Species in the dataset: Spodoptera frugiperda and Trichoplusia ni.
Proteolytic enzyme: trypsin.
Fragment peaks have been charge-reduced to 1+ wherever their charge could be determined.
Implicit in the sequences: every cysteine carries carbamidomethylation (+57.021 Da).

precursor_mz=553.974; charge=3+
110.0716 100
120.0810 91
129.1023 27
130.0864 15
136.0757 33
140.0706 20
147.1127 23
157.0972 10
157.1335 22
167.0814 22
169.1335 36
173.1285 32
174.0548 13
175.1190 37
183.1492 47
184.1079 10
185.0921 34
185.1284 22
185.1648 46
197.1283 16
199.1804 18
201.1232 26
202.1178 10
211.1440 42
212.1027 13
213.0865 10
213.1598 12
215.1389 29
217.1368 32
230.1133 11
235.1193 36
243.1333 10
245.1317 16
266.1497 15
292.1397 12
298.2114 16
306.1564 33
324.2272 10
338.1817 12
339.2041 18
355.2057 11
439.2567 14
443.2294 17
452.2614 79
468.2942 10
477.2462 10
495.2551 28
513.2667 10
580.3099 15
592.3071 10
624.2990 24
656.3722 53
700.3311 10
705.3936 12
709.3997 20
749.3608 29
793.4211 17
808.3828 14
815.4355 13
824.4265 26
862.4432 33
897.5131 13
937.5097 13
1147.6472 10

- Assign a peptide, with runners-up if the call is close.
  QTPSVPLLN[Deamidated]GTVPHAK
How sure: 99%
Other candidates: -

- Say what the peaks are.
  147.1127 is y1, 355.2057 is y3, 452.2614 is y4, 709.3997 is y7, 824.4265 is y8, 937.5097 is y9, 1147.6472 is y11, 230.1133 is b2, 513.2667 is b5, 129.1023 is y1-18, 130.0864 is y1-17, 201.1232 is y2-17, 338.1817 is y3-17, 212.1027 is b2-18, 213.0865 is b2-17, 495.2551 is b5-18, 592.3071 is b6-18, 705.3936 is b7-18, 202.1178 is a2, 306.1564 is internal PHA, 324.2272 is internal PLL, 439.2567 is internal PLLN[Deamidated], 110.0716 is imm. H